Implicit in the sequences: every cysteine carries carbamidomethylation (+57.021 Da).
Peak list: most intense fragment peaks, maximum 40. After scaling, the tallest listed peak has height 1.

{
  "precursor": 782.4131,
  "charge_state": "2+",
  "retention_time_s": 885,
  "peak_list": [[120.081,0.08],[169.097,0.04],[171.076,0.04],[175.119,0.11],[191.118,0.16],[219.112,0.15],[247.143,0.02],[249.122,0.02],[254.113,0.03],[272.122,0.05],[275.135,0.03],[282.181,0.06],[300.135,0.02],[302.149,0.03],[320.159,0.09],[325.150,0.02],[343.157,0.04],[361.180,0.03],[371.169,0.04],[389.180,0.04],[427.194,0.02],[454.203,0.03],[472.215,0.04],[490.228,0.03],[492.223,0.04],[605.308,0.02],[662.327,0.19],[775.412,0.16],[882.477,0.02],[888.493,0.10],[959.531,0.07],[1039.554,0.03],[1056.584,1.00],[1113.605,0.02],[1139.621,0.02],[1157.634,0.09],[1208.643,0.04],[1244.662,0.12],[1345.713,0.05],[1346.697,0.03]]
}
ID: AFTSTPALLGLMADR (prob. 0.99)
Modifications: none
Precursor mass error: -0.6 ppm
Explained intensity: 83%
Backbone bonds with an ion: 11 of 14
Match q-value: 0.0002
Neutral mass: 1562.812 Da
Order not fixed by the main ion series: A1-F2, P6-A7, A13-D14
Assigned peaks: 120.081 -> immonium F | 169.097 -> int. PA | 175.119 -> y1 | 191.118 -> a2 | 219.112 -> b2 | 249.122 -> int. FT | 282.181 -> int. PAL | 302.149 -> b3-H2O | 320.159 -> b3 | 361.180 -> y3 | 389.180 -> b4-H2O | 490.228 -> b5-H2O | 492.223 -> y4 | 605.308 -> y5 | 662.327 -> y6 | 775.412 -> y7 | 888.493 -> y8 | 1039.554 -> y10-NH3 | 1056.584 -> y10 | 1139.621 -> y11-H2O | 1157.634 -> y11 | 1244.662 -> y12 | 1345.713 -> y13

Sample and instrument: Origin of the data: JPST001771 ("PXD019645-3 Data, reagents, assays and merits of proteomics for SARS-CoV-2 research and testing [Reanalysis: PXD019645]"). Sample conditions: material: cells. The protease here was trypsin. What were the spectra measured on? Orbitrap Fusion Lumos.